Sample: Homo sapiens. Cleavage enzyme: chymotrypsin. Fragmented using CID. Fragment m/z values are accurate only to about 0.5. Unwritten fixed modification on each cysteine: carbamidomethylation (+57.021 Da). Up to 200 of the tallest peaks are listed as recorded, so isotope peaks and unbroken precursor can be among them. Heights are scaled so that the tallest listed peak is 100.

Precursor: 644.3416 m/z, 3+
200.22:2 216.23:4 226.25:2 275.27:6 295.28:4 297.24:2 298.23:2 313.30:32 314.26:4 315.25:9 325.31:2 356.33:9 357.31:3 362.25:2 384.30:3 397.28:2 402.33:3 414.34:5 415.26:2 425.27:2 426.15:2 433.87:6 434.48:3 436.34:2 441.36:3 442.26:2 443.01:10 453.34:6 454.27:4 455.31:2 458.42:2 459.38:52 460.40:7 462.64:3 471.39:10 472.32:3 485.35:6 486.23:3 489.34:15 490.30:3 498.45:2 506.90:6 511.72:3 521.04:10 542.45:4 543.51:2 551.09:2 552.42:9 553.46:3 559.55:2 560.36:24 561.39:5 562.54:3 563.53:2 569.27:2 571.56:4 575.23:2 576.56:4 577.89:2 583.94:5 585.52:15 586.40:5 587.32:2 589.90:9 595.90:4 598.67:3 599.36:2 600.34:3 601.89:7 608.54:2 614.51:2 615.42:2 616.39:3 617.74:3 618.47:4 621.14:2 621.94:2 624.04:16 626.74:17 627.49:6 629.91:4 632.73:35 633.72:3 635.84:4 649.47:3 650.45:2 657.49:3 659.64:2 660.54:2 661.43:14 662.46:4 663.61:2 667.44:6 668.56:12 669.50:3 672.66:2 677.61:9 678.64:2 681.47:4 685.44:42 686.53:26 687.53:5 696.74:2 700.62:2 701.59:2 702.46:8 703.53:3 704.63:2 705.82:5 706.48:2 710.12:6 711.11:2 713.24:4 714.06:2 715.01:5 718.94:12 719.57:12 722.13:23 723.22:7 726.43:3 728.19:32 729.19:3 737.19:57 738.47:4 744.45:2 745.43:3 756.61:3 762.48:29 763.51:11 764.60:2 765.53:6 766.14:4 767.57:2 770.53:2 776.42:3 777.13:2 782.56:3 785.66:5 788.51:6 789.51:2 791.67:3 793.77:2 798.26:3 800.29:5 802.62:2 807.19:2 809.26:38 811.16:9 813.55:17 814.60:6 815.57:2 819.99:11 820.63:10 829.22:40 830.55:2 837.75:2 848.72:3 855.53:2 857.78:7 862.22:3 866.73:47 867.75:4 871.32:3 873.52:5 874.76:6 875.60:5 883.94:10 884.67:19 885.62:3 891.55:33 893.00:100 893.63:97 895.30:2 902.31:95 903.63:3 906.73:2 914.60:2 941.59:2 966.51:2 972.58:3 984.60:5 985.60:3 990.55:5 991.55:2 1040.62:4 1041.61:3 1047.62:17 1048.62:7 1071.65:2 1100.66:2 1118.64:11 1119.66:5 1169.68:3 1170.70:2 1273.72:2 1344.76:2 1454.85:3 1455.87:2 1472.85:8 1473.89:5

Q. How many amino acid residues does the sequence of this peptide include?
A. Residues: 19.

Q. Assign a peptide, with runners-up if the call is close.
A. KADSSPVKAGVETTTPSKQ (confidence 99%)

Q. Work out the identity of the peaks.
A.
- b18^2+, 893.00
- y18^2+, 902.31
- b15^2+, 737.19
- y4, 459.38
- y17^2+, 866.73
- b7, 685.44
- b17^2+, 829.22
- y16^2+, 809.26
- y8, 891.55
- b15-H2O^2+, 728.19
- y7, 762.48
- y5, 560.36
- y14^2+, 722.13
- y10, 1047.62
- b8, 813.55
- y12^2+, 624.04
- b12^2+, 585.52
- b5, 489.34
- y6, 661.43
- y7 isotope, 763.51
- y11, 1118.64
- b17-H2O^2+, 819.99
- b11^2+, 521.04
- b10^2+ or b5-H2O, 471.39
- b9^2+, 443.01
- b3, 315.25
- b14-H2O^2+, 677.61
- b15, 1472.85
- y10 isotope, 1048.62
- y4 isotope, 460.40
- b8 isotope, 814.60
- y15^2+, 765.53
- y2, 275.27
- b7-H2O, 667.44
- y11 isotope, 1119.66
- y9, 990.55
- y8-H2O, 873.52
- b15 isotope, 1473.89
- y5 isotope, 561.39
- b11, 1040.62
- y6 isotope, 662.46
- b12, 1169.68
- b5 isotope, 490.30
- b4-H2O, 384.30
- y4-H2O, 441.36
- b4, 402.33
- b11 isotope, 1041.61
- y7-H2O, 744.45
- y3, 362.25
- y9 isotope, 991.55
- b3-H2O, 297.24
- b10, 941.59
- b12 isotope, 1170.70

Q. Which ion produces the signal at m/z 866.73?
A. The peak at m/z 866.73 comes from y17^2+, that is, the last 17 residues (DSSPVKAGVETTTPSKQ), charge 2+.

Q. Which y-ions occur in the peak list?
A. y2, y3, y4, y5, y6, y7, y8, y9, y10, y11, y12, y14, y15, y16, y17 and y18.

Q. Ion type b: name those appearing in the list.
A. b3, b4, b5, b7, b8, b9, b10, b11, b12, b15, b17 and b18.